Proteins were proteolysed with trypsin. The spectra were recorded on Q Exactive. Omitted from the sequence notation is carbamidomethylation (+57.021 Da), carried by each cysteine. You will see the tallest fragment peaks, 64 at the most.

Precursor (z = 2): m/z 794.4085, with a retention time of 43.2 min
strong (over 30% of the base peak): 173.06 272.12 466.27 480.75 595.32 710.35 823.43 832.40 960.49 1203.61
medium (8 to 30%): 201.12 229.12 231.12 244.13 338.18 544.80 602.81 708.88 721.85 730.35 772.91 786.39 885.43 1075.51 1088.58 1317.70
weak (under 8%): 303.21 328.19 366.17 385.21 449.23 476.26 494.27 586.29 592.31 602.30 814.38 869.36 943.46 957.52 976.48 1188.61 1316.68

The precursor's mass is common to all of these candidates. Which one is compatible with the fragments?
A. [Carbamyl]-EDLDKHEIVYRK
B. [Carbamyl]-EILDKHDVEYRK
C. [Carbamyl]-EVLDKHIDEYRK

Option: C; peptide: [Carbamyl]-EVLDKHIDEYRK. Count the b and y ions that match: 3 for A, 4 for B and 15 for C.

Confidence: 90%
Peak labels: 303.21 = y2 +RK, 466.27 = y3 +Y, 595.32 = y4 +E, 710.35 = y5 +D, 823.43 = y6 +I, 960.49 = y7 +H, 480.75 = y7(2+), 1088.58 = y8 +K, 544.80 = y8(2+), 1203.61 = y9 +D, 602.30 = y9(2+), 1316.68 = y10 +L, 173.06 = b1 +[Carbamyl]-E, 272.12 = b2 +V, 385.21 = b3 +L, 943.46 = y7-17, 976.48 = b8-17, 244.13 = a2, 201.12 = int. LD-28, 229.12 = int. LD, 328.19 = int. VLD, 366.17 = int. HID, 494.27 = int. LDKH